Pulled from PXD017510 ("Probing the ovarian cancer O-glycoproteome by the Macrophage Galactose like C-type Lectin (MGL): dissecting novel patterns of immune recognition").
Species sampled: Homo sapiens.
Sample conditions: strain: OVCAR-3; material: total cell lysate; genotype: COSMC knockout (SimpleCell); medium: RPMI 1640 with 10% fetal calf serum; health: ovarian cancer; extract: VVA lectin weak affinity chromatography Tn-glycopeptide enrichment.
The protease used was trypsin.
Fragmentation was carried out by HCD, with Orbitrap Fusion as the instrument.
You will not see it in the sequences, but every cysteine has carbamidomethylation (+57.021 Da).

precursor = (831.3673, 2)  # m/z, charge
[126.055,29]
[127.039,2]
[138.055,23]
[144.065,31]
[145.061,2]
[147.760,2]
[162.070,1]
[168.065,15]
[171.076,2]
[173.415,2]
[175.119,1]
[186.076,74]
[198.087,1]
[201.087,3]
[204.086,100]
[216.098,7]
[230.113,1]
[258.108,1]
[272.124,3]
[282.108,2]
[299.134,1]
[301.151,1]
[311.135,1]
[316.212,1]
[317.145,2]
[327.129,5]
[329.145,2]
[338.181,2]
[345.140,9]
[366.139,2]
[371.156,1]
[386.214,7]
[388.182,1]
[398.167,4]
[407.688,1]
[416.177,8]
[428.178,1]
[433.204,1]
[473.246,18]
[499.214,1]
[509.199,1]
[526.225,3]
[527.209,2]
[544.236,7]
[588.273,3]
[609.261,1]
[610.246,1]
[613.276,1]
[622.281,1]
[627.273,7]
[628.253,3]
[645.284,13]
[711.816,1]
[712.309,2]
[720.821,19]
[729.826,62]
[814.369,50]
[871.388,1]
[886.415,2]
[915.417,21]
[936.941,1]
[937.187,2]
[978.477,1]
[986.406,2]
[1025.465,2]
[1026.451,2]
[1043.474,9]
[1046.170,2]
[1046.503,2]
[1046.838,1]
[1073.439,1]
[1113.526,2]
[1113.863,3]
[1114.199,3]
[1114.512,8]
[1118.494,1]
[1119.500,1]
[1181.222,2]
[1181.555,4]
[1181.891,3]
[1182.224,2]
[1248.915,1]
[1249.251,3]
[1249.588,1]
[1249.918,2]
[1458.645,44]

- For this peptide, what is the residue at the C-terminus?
  Arginine [R].

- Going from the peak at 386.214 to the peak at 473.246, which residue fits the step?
  gap=87.032; residue=serine (S); residue mass=87.032

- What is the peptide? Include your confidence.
  SGAEAQT[+203.0794]PEDSPNR
Posterior probability: 85%

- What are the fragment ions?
  175.119,y1
386.214,y3
473.246,y4
588.273,y5
814.369,y7
407.688,y7++
1118.494,y8
145.061,b2
216.098,b3
345.140,b4
416.177,b5
544.236,b6
198.087,b3-H2O
327.129,b4-H2O
398.167,b5-H2O
526.225,b6-H2O
527.209,b6-NH3
317.145,a4
388.182,a5
1119.500,y8 13C

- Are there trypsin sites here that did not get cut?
  No missed sites.

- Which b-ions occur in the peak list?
  b2, b3, b4, b5 and b6.

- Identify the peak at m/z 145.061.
  At m/z 145.061 the ion is b2, which denotes the first 2 residues (SG), charge 1+.